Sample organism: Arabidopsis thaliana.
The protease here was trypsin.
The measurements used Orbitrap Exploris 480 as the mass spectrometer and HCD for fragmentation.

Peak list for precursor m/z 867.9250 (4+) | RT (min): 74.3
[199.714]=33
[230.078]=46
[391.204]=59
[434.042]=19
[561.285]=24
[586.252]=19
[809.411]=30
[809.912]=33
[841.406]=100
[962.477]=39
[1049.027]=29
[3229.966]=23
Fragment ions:
- y3, 391.204
- y15(2+), 841.406
- y15(3+), 561.285
- y17(2+), 962.477
- b3, 230.078
- b7, 586.252
- y15-CH4SO(2+), 809.411
- y15-CH4SO(2+) M+1, 809.912
Best hit: DGGLGADGTATSSLAVTAIEPPLDHLAGSHHEPM[Oxidation]K, 0.60
Observed mass: 3467.671 Da